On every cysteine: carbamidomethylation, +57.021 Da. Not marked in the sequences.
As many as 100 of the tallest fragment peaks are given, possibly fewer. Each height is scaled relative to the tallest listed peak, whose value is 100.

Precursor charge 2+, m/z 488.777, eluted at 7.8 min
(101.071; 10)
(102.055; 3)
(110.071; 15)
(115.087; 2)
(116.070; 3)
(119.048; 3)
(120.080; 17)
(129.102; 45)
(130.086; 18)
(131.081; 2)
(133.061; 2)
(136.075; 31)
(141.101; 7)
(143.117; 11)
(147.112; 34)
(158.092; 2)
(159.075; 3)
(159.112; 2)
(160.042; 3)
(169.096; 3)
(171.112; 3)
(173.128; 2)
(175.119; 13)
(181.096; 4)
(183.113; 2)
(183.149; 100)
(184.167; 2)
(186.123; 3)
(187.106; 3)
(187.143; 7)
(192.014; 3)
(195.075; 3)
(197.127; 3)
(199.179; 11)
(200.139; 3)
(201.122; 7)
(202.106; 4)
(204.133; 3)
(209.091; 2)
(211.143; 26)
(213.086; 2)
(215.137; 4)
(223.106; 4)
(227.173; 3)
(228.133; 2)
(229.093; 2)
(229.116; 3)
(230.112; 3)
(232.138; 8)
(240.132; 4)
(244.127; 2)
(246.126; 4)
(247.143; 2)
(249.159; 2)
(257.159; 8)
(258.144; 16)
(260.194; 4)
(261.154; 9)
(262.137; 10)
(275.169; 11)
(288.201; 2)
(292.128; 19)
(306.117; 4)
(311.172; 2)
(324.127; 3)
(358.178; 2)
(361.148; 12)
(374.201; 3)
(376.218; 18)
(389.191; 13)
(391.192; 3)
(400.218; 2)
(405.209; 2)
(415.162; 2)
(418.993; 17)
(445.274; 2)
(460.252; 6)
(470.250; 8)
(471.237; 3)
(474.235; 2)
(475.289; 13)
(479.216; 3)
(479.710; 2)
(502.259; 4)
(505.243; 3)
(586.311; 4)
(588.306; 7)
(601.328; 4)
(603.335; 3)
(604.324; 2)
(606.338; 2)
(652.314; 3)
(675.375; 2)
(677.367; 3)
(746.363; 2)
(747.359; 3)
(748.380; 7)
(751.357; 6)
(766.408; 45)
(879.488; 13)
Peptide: PIYQVTQK
Est. probability: 0.99
Close rivals: n/a
Modified residues: none
Chemical formula: C45H73N11O13
Calculated mass: 975.5389 Da
Share of listed intensity explained: 58%
Protein match: Uncharacterized transmembrane protein DDB_G0281067 (DDB_G0281067, Q54UI0)
Protein positions: 244-251
Protein's organism: Dictyostelium discoideum
Peak identities:
m/z 147.112: y(1)
m/z 275.169: y(2)
m/z 376.218: y(3)
m/z 475.289: y(4)
m/z 603.335: y(5)
m/z 766.408: y(6)
m/z 879.488: y(7)
m/z 211.143: b(2)
m/z 374.201: b(3)
m/z 502.259: b(4)
m/z 601.328: b(5)
m/z 129.102: y(1)-H2O
m/z 130.086: y(1)-NH3
m/z 257.159: y(2)-H2O
m/z 258.144: y(2)-NH3
m/z 586.311: y(5)-NH3
m/z 748.380: y(6)-H2O
m/z 183.149: a(2)
m/z 173.128: VT-CO internal
m/z 183.113: VT-H2O internal
m/z 200.139: QV-CO internal
m/z 201.122: VT internal
m/z 228.133: QV internal
m/z 230.112: TQ internal
m/z 292.128: YQ internal
m/z 391.192: YQV internal
m/z 405.209: IYQ internal
m/z 101.071: imm. Q
m/z 136.075: imm. Y

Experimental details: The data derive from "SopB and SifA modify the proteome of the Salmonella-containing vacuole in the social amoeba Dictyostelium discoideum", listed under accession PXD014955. The study's record names Dictyostelium discoideum and Salmonella enterica subsp. enterica serovar Typhimurium str. 14028S. Digest: trypsin. Instrument: Q Exactive (fragmentation by HCD).